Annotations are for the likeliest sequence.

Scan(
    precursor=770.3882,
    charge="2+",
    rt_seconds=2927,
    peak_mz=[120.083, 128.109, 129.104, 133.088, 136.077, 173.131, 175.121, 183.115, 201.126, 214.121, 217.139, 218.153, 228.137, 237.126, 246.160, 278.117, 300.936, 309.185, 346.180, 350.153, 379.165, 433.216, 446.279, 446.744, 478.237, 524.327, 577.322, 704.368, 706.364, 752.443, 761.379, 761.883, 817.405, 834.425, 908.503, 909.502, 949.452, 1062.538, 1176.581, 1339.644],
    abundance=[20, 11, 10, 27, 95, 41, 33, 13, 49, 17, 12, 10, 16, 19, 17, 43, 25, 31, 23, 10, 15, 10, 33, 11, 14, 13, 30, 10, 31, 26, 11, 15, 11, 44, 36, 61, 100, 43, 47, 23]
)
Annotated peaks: 175.12 (y1) | 246.16 (y2) | 446.28 (y4) | 577.32 (y5) | 706.36 (y6) | 834.43 (y7) | 949.45 (y8) | 1062.54 (y9) | 1176.58 (y10) | 1339.64 (y11) | 201.13 (b2) | 478.24 (b4) | 817.41 (y7-NH3) | 183.12 (b2-H2O) | 346.18 (b3-H2O) | 173.13 (a2) | 761.38 (parent-H2O++) | 761.88 (parent-NH3++) | 228.14 (NL internal) | 278.12 (YN internal) | 379.17 (TYN internal) | 136.08 (imm. Y)
Assignment: VTYNLDQEMSLAR
Confidence: 0.99
Modifications: none | Monoisotopic mass: 1538.7399 Da | Share of listed intensity explained: 67% | Protein's organism: Leuconostoc gasicomitatum

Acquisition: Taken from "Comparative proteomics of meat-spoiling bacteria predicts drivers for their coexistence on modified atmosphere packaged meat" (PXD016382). Experimental condition: material: bacterial cells; medium: meat simulation medium; time: exponential growth phase. Digestion was done with trypsin. Instrument: Q Exactive HF-X; fragmentation: HCD.